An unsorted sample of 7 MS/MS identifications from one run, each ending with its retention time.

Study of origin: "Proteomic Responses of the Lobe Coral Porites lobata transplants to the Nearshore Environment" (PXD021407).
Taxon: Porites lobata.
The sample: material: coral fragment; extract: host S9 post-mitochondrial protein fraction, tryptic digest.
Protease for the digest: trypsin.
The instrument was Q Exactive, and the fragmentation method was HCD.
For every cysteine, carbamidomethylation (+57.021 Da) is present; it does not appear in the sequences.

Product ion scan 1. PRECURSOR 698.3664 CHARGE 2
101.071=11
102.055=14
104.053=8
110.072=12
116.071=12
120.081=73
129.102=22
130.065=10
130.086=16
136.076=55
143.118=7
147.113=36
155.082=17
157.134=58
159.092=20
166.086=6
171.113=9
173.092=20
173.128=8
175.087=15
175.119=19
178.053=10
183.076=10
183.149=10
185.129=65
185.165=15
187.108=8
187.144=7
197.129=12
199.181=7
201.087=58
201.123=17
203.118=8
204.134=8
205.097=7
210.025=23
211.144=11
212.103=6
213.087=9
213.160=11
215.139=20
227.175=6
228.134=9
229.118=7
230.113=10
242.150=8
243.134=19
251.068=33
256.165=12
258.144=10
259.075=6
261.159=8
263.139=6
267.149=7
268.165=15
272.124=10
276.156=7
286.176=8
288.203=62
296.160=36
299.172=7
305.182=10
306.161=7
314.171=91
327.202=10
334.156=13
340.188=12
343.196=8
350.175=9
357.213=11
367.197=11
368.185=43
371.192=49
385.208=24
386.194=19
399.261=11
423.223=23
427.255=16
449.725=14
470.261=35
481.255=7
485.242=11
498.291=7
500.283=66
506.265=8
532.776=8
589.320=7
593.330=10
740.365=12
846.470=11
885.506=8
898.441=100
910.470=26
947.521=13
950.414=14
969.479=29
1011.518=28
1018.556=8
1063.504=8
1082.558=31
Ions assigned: y1 +K at 147.113 | y2 +E at 276.156 | y3 +F at 423.223 | y5 +GI at 593.330 | y6 +M[Oxidation] at 740.365 | y8 +GL at 910.470 | y9 +T at 1011.518 | y9 2+ at 506.265 | y10 +A at 1082.558 | b2 +EA at 201.087 | b3 +L at 314.171 | b4 +A at 385.208 | y1-H2O at 129.102 | y1-NH3 at 130.086 | y2-H2O at 258.144 | y8-CH4SO at 846.470 | y9-CH4SO at 947.521 | y10-CH4SO at 1018.556 | y10-H2O 2+ at 532.776 | y11-H2O 2+ at 589.320 | b2-H2O at 183.076 | b3-H2O at 296.160 | b4-H2O at 367.197 | a1 at 102.055 | a2 at 173.092 | a3 at 286.176 | a4 at 357.213 | int(ATG-H2O) at 212.103 | int(ATG) at 230.113 | int(ALA) at 256.165 | int(LATG) at 343.196 | immonium M at 104.053 | immonium F at 120.081
Proposed peptides:
1. EALATGLM[Oxidation]GIFEK | very strong, 99%
RT: 71.0 min

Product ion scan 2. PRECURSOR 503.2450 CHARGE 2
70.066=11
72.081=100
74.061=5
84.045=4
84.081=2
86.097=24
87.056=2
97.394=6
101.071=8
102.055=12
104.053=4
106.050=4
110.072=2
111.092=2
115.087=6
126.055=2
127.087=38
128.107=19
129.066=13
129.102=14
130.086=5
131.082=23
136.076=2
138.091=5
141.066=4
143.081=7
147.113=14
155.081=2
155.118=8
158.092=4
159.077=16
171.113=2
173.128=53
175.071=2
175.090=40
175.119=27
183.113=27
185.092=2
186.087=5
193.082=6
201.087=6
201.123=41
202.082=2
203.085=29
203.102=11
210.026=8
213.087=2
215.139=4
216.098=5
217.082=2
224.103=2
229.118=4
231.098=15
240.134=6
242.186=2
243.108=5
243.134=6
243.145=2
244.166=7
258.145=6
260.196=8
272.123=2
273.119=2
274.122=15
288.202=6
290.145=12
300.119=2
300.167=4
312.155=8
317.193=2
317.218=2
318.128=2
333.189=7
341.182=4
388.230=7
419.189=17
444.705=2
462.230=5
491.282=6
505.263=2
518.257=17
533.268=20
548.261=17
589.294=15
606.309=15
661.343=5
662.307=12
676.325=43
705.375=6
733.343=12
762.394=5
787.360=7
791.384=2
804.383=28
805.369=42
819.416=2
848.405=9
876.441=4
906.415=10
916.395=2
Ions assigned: y1 +R at 175.119 | y2 +D at 290.145 | y3 +E at 419.189 | y4 +V at 518.257 | y5 +A at 589.294 | y6 +S at 676.325 | y7 +E at 805.369 | y8 +T at 906.415 | b2 +VT at 201.123 | y1-NH3 at 158.092 | y2-NH3 at 273.119 | y7-H2O at 787.360 | y8-H2O 2+ at 444.705 | b2-H2O at 183.113 | b3-H2O at 312.155 | a2 at 173.128 | int(SAV-H2O) at 240.134 | int(SAV) at 258.145 | int(TES-H2O) at 300.119 | int(TES) at 318.128 | immonium V at 72.081 | immonium T at 74.061 | immonium E-H2O at 84.045 | immonium E at 102.055
Proposed peptides:
1. VTESAVEDR | very strong, 99%
Likely co-fragmented peptide: AGGGGVDSSGIK (2+, m/z 502.75): b2 at 129.066 | y1 at 147.113 | b3 at 186.087 | b4 at 243.108 | y2 at 260.196 | y3 at 317.218 | y5 at 491.282 | y6 at 606.309 | y7 at 705.375 | y8 at 762.394 | y9 at 819.416 | y10 at 876.441
RT: 21.7 min

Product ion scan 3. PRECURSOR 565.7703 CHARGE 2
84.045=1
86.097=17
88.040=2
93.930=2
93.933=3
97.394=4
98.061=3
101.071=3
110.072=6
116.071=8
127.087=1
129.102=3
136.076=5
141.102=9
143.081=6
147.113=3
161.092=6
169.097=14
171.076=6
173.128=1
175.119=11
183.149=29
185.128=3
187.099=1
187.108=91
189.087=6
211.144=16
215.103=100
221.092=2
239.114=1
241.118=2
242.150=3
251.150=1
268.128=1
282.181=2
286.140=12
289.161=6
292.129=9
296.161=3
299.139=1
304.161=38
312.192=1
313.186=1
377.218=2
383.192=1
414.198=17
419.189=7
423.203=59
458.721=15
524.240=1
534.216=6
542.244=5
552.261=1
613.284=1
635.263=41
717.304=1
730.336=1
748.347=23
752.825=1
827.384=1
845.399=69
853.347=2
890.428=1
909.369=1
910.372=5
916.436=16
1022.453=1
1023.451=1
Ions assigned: y1 +R at 175.119 | y2 +E at 304.161 | y3 +D at 419.189 | y4 +D at 534.216 | y5 +T at 635.263 | y6 +L at 748.347 | y7 +P at 845.399 | y7 2+ at 423.203 | y8 +A at 916.436 | y8 2+ at 458.721 | b2 +DV at 215.103 | b3 +A at 286.140 | b4 +P at 383.192 | b8 at 827.384 | y6-H2O at 730.336 | y7-H2O 2+ at 414.198 | b3-H2O at 268.128 | a1 at 88.040 | a2 at 187.108 | int(AP-CO) at 141.102 | int(AP) at 169.097 | int(PL-CO) at 183.149 | int(PL) at 211.144 | int(APL) at 282.181 | int(PLT) at 312.192 | int(PLTDD) at 542.244 | immonium E-H2O at 84.045 | immonium L/I at 86.097
Proposed peptides:
1. DVAPLTDDER | very strong, 99%
RT: 35.3 min

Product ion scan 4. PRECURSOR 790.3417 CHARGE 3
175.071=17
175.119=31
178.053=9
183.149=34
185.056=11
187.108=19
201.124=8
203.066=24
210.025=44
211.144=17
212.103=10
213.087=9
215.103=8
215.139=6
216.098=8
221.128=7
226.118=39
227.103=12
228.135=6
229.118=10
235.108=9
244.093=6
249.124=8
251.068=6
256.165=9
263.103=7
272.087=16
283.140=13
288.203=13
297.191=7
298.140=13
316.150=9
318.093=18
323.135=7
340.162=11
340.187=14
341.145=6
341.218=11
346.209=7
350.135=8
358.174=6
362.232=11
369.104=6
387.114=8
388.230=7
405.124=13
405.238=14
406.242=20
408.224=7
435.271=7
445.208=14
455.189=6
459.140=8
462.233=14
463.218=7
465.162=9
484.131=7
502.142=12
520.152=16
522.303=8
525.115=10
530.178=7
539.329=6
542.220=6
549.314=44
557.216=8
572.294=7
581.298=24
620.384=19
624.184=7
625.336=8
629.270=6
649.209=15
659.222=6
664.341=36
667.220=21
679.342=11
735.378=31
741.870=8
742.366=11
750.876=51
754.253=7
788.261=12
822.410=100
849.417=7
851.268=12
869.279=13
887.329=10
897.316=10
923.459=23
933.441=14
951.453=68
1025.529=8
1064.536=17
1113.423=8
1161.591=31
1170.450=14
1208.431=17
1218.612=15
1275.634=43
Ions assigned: y1 +R at 175.119 | y2 +L at 288.203 | y3 +F at 435.271 | y4 +N at 549.314 | y5 +D at 664.341 | y6 +A at 735.378 | y7 +S at 822.410 | y8 +E at 951.453 | y9 +L at 1064.536 | y10 +P at 1161.591 | y10 2+ at 581.298 | y11 +G at 1218.612 | y12 +G at 1275.634 | y14 2+ +PQ at 750.876 | b2 +DS at 203.066 | b4 +SD at 405.124 | b5 +D at 520.152 | b6 +F at 667.220 | b7 +S at 754.253 | b8 +D at 869.279 | b12 at 1208.431 | y8-H2O at 933.441 | y10-H2O 2+ at 572.294 | y14-H2O 2+ at 741.870 | y14-NH3 2+ at 742.366 | b2-H2O at 185.056 | b3-H2O at 272.087 | b4-H2O at 387.114 | b5-H2O at 502.142 | b6-H2O at 649.209 | b8-H2O at 851.268 | a2 at 175.071 | int(PL-CO) at 183.149 | int(PL) at 211.144 | int(GGP) at 212.103 | int(DP) at 213.087 | int(PQ) at 226.118 | int(FS) at 235.108 | int(DF) at 263.103 | int(PQG) at 283.140 | int(SDD) at 318.093 | int(PQGG) at 340.162 | int(PLE) at 340.187 | int(DPQ) at 341.145 | int(DFS) at 350.135 | int(SDDF) at 465.162
Proposed peptides:
1. DSSDDFSDPQGGPLESADNFLR | very strong, 99%
RT: 73.0 min

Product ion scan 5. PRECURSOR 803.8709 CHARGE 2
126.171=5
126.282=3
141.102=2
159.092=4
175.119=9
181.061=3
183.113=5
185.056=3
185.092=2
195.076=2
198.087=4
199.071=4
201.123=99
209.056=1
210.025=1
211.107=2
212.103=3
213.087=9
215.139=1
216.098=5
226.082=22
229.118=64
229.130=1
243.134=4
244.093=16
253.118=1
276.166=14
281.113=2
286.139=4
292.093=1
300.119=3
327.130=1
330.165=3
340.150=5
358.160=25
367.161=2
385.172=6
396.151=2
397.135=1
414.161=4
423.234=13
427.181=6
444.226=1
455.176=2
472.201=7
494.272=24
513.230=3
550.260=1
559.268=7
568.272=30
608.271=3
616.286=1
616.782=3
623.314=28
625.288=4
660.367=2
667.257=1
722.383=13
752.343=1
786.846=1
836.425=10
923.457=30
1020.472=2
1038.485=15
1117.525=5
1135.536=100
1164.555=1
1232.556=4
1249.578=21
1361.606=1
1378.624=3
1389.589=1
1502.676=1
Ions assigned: y1 +R at 175.119 | y2 +T at 276.166 | y3 +F at 423.234 | y4 +A at 494.272 | y5 +E at 623.314 | y6 +V at 722.383 | y7 +N at 836.425 | y8 +S at 923.457 | y9 +D at 1038.485 | y10 +P at 1135.536 | y10 2+ at 568.272 | y11 +N at 1249.578 | y11 2+ at 625.288 | y12 +E at 1378.624 | b2 +DL at 229.118 | b3 +E at 358.160 | b4 +N at 472.201 | y9-H2O at 1020.472 | y10-H2O at 1117.525 | y10-H2O 2+ at 559.268 | y11-NH3 at 1232.556 | y11-H2O 2+ at 616.286 | y11-NH3 2+ at 616.782 | y12-NH3 at 1361.606 | b2-H2O at 211.107 | b3-H2O at 340.150 | b4-NH3 at 455.176 | b6-NH3 at 667.257 | a2 at 201.123 | a3 at 330.165 | int(PD-CO) at 185.092 | int(NP) at 212.103 | int(PD) at 213.087 | int(LE-CO) at 215.139 | int(EN-CO) at 216.098 | int(EN-H2O) at 226.082 | int(LE) at 243.134 | int(EN) at 244.093 | int(PDS) at 300.119 | int(NPD) at 327.130 | int(NPDS) at 414.161 | int(PDSNV) at 513.230
Proposed peptides:
1. DLENPDSNVEAFTR | very strong, 99%
RT: 54.3 min

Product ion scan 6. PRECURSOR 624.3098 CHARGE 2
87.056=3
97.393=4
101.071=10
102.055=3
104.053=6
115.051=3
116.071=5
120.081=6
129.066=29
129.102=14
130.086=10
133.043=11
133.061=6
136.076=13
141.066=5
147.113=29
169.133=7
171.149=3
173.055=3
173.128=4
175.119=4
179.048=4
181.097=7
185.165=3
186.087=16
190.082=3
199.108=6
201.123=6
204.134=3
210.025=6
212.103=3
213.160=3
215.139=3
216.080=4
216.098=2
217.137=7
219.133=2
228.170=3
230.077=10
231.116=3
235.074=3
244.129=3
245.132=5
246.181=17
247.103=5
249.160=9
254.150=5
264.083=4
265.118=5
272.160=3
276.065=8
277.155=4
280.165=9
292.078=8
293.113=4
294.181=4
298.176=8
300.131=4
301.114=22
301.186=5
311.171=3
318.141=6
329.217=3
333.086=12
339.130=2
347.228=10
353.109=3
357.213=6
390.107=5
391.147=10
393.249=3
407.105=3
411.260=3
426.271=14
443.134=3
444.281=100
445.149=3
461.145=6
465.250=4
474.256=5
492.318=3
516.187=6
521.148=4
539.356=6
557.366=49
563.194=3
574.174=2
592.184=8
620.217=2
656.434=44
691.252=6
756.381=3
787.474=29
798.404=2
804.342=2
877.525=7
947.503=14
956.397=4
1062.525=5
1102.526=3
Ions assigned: y1 +K at 147.113 | y2 +V at 246.181 | y3 +T at 347.228 | y4 +P at 444.281 | y5 +L at 557.366 | y6 +V at 656.434 | y7 +M at 787.474 | y8 +C at 947.503 | y8 2+ at 474.256 | y9 +D at 1062.525 | b2 +AG at 129.066 | b3 +G at 186.087 | b4 +D at 301.114 | b5 +C at 461.145 | b6 +M at 592.184 | b7 +V at 691.252 | b8 +L at 804.342 | y1-H2O at 129.102 | y1-NH3 at 130.086 | y2-H2O at 228.170 | y3-H2O at 329.217 | y4-H2O at 426.271 | y5-H2O at 539.356 | y8-H2O 2+ at 465.250 | y10-NH3 at 1102.526 | b5-H2O at 443.134 | b6-H2O at 574.174 | a2 at 101.071 | int(GG-CO) at 87.056 | int(GG) at 115.051 | int(GD) at 173.055 | int(TV-CO) at 173.128 | int(PT-H2O) at 181.097 | int(VL-CO) at 185.165 | int(PT) at 199.108 | int(TV) at 201.123 | int(VL) at 213.160 | int(GGD) at 230.077 | int(MV) at 231.116 | int(CM-CO) at 264.083 | int(DC) at 276.065 | int(PTV-H2O) at 280.165 | int(CM) at 292.078 | int(PTV) at 298.176 | int(GDC) at 333.086 | int(GGDC) at 390.107 | int(CMV) at 391.147 | int(DCM) at 407.105 | int(VLPT) at 411.260 | immonium M at 104.053 | immonium C(cam) at 133.043
Proposed peptides:
1. AGGDCMVLPTVK | very strong, 99%
RT: 50.3 min

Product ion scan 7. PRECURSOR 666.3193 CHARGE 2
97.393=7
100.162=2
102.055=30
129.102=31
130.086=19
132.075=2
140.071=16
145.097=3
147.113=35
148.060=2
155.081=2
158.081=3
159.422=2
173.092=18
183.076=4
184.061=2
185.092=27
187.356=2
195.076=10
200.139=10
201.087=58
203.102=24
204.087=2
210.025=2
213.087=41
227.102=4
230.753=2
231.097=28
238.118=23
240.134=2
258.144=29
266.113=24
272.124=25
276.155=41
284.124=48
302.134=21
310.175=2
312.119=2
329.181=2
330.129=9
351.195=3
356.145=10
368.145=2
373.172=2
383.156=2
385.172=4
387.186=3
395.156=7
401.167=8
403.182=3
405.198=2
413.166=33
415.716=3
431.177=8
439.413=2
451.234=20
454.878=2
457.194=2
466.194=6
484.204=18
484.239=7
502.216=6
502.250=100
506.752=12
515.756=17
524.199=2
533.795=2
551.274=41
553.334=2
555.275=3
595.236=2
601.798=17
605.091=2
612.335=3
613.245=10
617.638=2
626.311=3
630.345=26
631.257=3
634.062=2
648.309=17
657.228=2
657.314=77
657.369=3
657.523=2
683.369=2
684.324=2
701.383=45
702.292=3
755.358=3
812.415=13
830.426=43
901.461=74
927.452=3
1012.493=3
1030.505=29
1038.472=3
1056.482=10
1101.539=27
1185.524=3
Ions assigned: y1 +K at 147.113 | y2 +E at 276.155 | y3 +E at 405.198 | y4 +P at 502.250 | y5 +K at 630.345 | y6 +A at 701.383 | y6 2+ at 351.195 | y7 +E at 830.426 | y7 2+ at 415.716 | y8 +A at 901.461 | y8 2+ at 451.234 | y9 +E at 1030.505 | y9 2+ at 515.756 | y10 +A at 1101.539 | y10 2+ at 551.274 | y11 2+ +T at 601.798 | b2 +ET at 231.097 | b3 +A at 302.134 | b4 +E at 431.177 | b5 +A at 502.216 | b6 +E at 631.257 | b7 +A at 702.292 | b10 +KPE at 1056.482 | b11 +E at 1185.524 | y1-H2O at 129.102 | y1-NH3 at 130.086 | y2-H2O at 258.144 | y3-H2O at 387.186 | y4-H2O at 484.239 | y5-H2O at 612.335 | y6-H2O at 683.369 | y7-H2O at 812.415 | y9-H2O at 1012.493 | y9-H2O 2+ at 506.752 | b2-H2O at 213.087 | b3-H2O at 284.124 | b4-H2O at 413.166 | b5-H2O at 484.204 | b6-H2O at 613.245 | b10-H2O at 1038.472 | a1 at 102.055 | a2 at 203.102 | a4 at 403.182 | p-H2O 2+ at 657.314 | int(TA-CO) at 145.097 | int(TA-H2O) at 155.081 | int(TA) at 173.092 | int(AE-H2O) at 183.076 | int(AK) at 200.139 | int(AE) at 201.087 | int(PE) at 227.102 | int(AEA) at 272.124 | int(EAE-H2O) at 312.119 | int(EAK) at 329.181 | int(EAE) at 330.129 | int(PEE) at 356.145 | int(TAEA) at 373.172 | int(AEAE) at 401.167
Proposed peptides:
1. ETAEAEAKPEEK | very strong, 99%
RT: 17.0 min